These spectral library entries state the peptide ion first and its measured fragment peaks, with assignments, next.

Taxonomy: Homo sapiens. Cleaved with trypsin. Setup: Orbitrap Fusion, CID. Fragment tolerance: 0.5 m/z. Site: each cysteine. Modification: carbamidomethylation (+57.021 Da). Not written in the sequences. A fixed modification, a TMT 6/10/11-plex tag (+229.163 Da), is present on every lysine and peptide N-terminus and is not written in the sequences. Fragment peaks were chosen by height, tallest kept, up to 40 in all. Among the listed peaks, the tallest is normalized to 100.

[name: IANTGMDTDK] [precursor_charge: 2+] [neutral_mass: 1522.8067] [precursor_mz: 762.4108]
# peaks
230.09 = 15
315.26 = 14 a1
343.23 = 20 b1
376.27 = 83 y1
414.33 = 14 b2
491.26 = 5 y2
528.31 = 15 b3
592.43 = 73 y3
629.34 = 13 b4
683.51 = 8
684.54 = 4
686.27 = 6 b5
707.32 = 11 y4
730.44 = 55
731.92 = 7
740.37 = 16
744.74 = 6
753.74 = 59 p-H2O++
817.44 = 9 b6
838.36 = 6 y5
895.45 = 18 y6
915.47 = 4 b7-NH3
924.43 = 5
932.55 = 81 b7
934.06 = 5
996.46 = 13 y7
1093.48 = 5 y8-NH3
1110.51 = 21 y8
1131.57 = 5 b9-NH3
1147.97 = 4
1148.74 = 100
1166.58 = 8
1181.58 = 44 y9
1182.51 = 9 y9 isotope
1294.73 = 11
1348.64 = 7
1365.78 = 30
1366.77 = 30
1367.67 = 12
1368.76 = 15
Reliability: 0.99

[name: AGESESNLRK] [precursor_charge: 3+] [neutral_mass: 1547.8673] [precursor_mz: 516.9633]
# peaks
230.21 = 27
248.25 = 3
258.27 = 3
301.23 = 3 b1
323.31 = 4 y3++
376.33 = 26 y1
406.51 = 5
414.73 = 3
423.29 = 7
423.92 = 95 y5++
487.24 = 21 b3
488.26 = 4
489.30 = 4
497.35 = 4
500.94 = 3
502.30 = 4
503.23 = 4
507.14 = 3
508.01 = 3
511.07 = 22 p-H2O+++
532.03 = 29 y7++
574.21 = 6 b4
587.42 = 11 b9++ or y8-H2O++
596.53 = 52 y8++
606.42 = 7
624.94 = 10 y9++
628.25 = 6
660.22 = 9
660.90 = 10
675.18 = 10
685.36 = 3 b5-H2O
687.61 = 19
688.66 = 7
696.18 = 100
697.26 = 84
702.03 = 3
703.57 = 43 b5
772.28 = 3
790.22 = 4 b6
904.47 = 7 b7
Reliability: 0.99

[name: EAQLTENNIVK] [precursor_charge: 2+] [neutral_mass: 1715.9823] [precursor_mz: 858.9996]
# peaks
331.18 = 16 a1
359.18 = 26 b1
375.55 = 16
376.25 = 63 y1
430.16 = 24 b2
475.36 = 58 y2
558.27 = 83 b3
588.48 = 15 y3
671.40 = 66 b4
702.35 = 28 y4
772.61 = 46
816.35 = 34 y5
817.02 = 14
826.89 = 36
828.08 = 22
836.88 = 37
841.85 = 17
850.29 = 100 p-H2O++
901.44 = 47 b6
927.30 = 18
945.62 = 47 y6
1015.50 = 21 b7
1029.56 = 16 y7-NH3
1046.65 = 90 y7
1129.69 = 27 b8
1130.56 = 17 b8 isotope
1159.72 = 59 y8
1242.74 = 75 b9
1243.70 = 23 b9 isotope
1287.82 = 24 y9
1341.70 = 75 b10
1342.86 = 16 b10 isotope
1343.62 = 16
1358.73 = 53 y10
1487.87 = 24
1542.59 = 18
1558.88 = 50
1559.80 = 60
1560.91 = 34
1561.77 = 18
Reliability: 0.99